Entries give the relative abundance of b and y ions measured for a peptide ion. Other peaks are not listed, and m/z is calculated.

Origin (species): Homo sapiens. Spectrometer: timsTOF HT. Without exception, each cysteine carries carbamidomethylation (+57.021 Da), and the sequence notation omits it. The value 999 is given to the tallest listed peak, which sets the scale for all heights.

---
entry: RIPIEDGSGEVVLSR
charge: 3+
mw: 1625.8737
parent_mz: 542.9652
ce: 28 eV
mz: [262.151,270.192,287.190,367.245,375.235,391.214,474.303,480.329,573.372,609.372,702.414,724.399,759.436,781.420,846.468,868.452,903.489,925.474,1018.516,1054.516,1147.559]
intensity: [534,493,999,534,652,444,597,257,562,486,590,243,465,805,270,451,368,472,222,465,264]
annotation: ["y2","b2","y5^2+","b3","y3","b7^2+","y4","b4","y5","b5","y6","b6","y7","b7","y8","b8","y9","b9","y10","b10","y11"]

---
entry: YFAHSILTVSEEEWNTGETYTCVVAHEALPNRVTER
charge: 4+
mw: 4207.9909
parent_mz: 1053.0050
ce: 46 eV
mz: [436.241,467.245,560.295,606.267,661.352,689.338,696.871,719.351,746.405,753.859,871.474,875.954,903.920,926.478,933.483,954.444,1008.010,1032.551,1047.476,1058.534,1119.583,1123.055,1151.566,1202.090,1248.626,1259.111,1377.668,1506.711]
intensity: [441,500,411,490,548,637,999,411,343,470,323,568,627,568,656,696,450,382,401,500,500,617,646,362,362,989,431,264]
annotation: ["y7^2+","b8^2+","b10^2+","b5","y11^2+","b12^2+","y12^2+","b6","y13^2+","b13^2+","y7","y15^2+","b15^2+","y16^2+","b8","b16^2+","y17^2+","b9","b18^2+","y18^2+","b10","y19^2+","y20^2+","y21^2+","b11","y22^2+","b12","b13"]

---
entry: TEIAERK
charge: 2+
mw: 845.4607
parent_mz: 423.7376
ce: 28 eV
mz: [231.098,303.214,344.182,432.257,503.294,616.378,700.362,745.420]
intensity: [192,337,307,229,999,751,181,174]
annotation: ["b2","y2","b3","y3","y4","y5","b6","y6"]

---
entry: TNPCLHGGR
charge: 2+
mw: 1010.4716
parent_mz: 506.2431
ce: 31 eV
mz: [289.162,426.221,473.181,539.305,699.336,723.324,796.388]
intensity: [280,480,265,138,184,254,999]
annotation: ["y3","y4","b4","y5","y6","b6","y7"]

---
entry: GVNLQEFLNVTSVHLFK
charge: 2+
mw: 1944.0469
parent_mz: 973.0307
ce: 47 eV
mz: [271.140,294.181,384.224,407.265,512.283,544.324,641.325,643.393,730.425,788.394,831.472,901.478,930.541,1015.521,1044.584,1114.589,1157.668,1215.637,1304.736,1433.779,1538.796,1561.837]
intensity: [643,458,488,476,200,999,464,93,607,311,715,263,218,132,512,218,481,108,269,126,176,138]
annotation: ["b3","y2","b4","y3","b5","y4","b6","y5","y6","b7","y7","b8","y8","b9","y9","b10","y10","b11","y11","y12","b14","y13"]

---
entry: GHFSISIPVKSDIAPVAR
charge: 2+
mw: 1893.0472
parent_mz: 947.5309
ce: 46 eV
mz: [342.156,429.188,442.277,513.314,542.272,626.398,629.304,742.388,828.457,938.509,1055.621,1152.674,1153.636,1552.906]
intensity: [357,390,512,999,235,901,300,455,528,593,593,779,634,325]
annotation: ["b3","b4","y4","y5","b5","y6","b6","b7","y8","b9","y10","y11","b11","y15"]

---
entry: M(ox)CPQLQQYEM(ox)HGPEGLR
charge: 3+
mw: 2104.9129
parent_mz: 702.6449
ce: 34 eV
mz: [308.073,314.674,345.224,383.204,405.126,456.721,474.267,521.243,533.185,571.320,602.774,628.341,646.269,666.804,730.833,765.400,787.375,851.404,899.931,902.386,912.436,979.946,1041.478,1194.492,1204.542,1460.659,1573.743]
intensity: [390,188,142,188,213,137,125,219,216,128,302,381,128,265,250,174,290,455,999,171,100,185,131,111,191,122,134]
annotation: ["b2","y6^2+","y3","y7^2+","b3","y8^2+","y4","y9^2+","b4","y5","y10^2+","y6","b5","y11^2+","y12^2+","y7","y13^2+","y14^2+","y15^2+","b7","y8","y16^2+","y9","b9","y10","y12","y13"]

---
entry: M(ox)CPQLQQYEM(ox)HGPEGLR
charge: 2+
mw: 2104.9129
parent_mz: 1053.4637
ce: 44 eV
mz: [308.073,533.185,571.320,628.341,646.269,765.400,774.327,912.436,1194.492,1204.542,1332.600,1460.659]
intensity: [631,558,347,358,683,999,641,284,442,442,379,452]
annotation: ["b2","b4","y5","y6","b5","y7","b6","y8","b9","y10","y11","y12"]

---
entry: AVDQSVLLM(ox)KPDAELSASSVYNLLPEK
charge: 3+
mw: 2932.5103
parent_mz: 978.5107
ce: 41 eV
mz: [276.155,286.140,300.192,357.213,373.208,414.198,486.292,488.279,501.230,531.795,551.302,575.311,599.376,599.829,600.299,610.830,654.346,657.342,692.861,710.888,713.383,713.419,757.382,775.409,810.928,813.924,826.467,857.440,868.441,876.483,892.959,916.967,936.475,973.502,975.551,979.991,981.015,1029.525,1054.533,1062.583,1101.597,1111.057,1111.075,1149.615,1167.617,1168.078,1198.650,1217.151,1220.652,1224.620,1260.667,1281.162,1307.684,1313.677,1324.696,1382.210,1384.714,1394.210,1420.768,1431.744,1513.757,1549.811,1620.848,1626.841]
intensity: [29,109,14,48,999,183,456,29,107,69,23,23,97,40,125,25,109,36,75,46,175,141,154,34,22,179,194,109,43,337,65,43,150,108,129,17,140,42,51,231,55,44,191,132,45,18,16,107,167,130,131,51,142,24,45,37,28,20,30,32,33,23,24,26]
annotation: ["y2","b3","y5^2+","y6^2+","y3","b4","y4","y8^2+","b5","y9^2+","b10^2+","y10^2+","y5","b11^2+","b6","y11^2+","y12^2+","b12^2+","b13^2+","y13^2+","b7","y6","b14^2+","y14^2+","y15^2+","b15^2+","b8","b16^2+","y16^2+","y7","b17^2+","y17^2+","b18^2+","b9","y8","b19^2+","y18^2+","b20^2+","y19^2+","y9","b10","b21^2+","y20^2+","y10","y21^2+","b22^2+","b11","y22^2+","y11","b23^2+","y23^2+","b24^2+","y12","b12","y24^2+","y25^2+","b13","b26^2+","y13","y26^2+","b14","y14","y15","b15"]